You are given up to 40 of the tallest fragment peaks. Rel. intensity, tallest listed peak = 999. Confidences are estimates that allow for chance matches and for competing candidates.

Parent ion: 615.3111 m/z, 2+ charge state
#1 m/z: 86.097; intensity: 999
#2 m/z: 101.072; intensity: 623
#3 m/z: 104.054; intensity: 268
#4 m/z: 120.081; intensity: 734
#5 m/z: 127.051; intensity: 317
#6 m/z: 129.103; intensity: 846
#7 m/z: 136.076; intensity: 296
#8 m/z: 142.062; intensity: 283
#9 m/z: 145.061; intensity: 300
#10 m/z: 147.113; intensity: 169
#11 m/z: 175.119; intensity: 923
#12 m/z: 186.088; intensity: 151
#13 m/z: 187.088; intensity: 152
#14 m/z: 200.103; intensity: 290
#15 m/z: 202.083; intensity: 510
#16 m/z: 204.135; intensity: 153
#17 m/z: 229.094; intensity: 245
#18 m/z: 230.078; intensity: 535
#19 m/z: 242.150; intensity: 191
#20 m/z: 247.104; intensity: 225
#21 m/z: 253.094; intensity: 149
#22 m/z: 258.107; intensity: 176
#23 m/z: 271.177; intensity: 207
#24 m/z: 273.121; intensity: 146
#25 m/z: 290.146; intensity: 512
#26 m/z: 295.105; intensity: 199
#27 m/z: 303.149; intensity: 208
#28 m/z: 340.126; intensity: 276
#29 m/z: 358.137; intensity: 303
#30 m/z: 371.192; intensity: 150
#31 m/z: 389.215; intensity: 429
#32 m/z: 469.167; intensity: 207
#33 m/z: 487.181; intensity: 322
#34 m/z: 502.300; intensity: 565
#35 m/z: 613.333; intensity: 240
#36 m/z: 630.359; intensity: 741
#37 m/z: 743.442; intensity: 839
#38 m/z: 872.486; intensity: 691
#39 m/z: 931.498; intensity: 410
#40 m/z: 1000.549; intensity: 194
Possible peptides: {"(+57.02)-DGQELQLVDR": 0.65}
Measured neutral mass: 1228.608 Da
Assignments: y1 (175.119); y2 (290.146); y3 (389.215); y4 (502.300); y5 (630.359); y6 (743.442); y7 (872.486); y8 (1000.549); b2 (230.078); b3 (358.137); b4 (487.181); y2-NH3 (273.121); y5-NH3 (613.333); b3-H2O (340.126); b4-H2O (469.167); a1 (145.061); a2 (202.083); int(GQ) (186.088); int(LQ) (242.150); int(QE) (258.107); int(QEL) (371.192); Imm-L/I (86.097); Imm-Q (101.072)

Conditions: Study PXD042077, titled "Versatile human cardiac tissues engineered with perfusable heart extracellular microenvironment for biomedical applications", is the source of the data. The sample was taken from Sus scrofa domesticus. Experimental condition: material: decellularized heart extracellular matrix hydrogel. Peptides were produced with trypsin as the protease. Tandem mass spectra were obtained on Q Exactive HF by means of HCD fragmentation.